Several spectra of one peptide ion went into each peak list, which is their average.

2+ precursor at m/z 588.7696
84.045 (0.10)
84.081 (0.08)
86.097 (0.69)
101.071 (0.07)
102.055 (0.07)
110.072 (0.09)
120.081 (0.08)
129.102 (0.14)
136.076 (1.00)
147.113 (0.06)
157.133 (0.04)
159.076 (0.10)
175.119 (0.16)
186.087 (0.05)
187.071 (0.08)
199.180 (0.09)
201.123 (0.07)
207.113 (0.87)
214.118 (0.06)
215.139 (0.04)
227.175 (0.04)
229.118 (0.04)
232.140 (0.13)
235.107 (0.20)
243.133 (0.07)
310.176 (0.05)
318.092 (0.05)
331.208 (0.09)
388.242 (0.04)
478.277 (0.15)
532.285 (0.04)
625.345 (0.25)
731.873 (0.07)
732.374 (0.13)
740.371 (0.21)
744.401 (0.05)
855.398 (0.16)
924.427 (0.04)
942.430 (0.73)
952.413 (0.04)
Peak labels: 175.12 [y(1)], 232.14 [y(2)], 331.21 [y(3)], 478.28 [y(4)], 625.35 [y(5)], 740.37 [y(6)], 855.40 [y(7)], 942.43 [y(8)], 235.11 [b(2)], 924.43 [y(8)-H2O], 207.11 [a(2)], 318.09 [int SDD], 120.08 [imm(F)], 136.08 [imm(Y)]
Likeliest peptide: AYSDDFFVGR
Estimated confidence: almost certain, 99%
Modified residues: none; Elemental formula: C54H73N13O17; Matched intensity: 63%; Bonds covered: 8 of 9; Organism: Escherichia coli; Stretches of unproven order: A1-Y2

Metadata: The sample originates from Escherichia coli. Frag. method: HCD.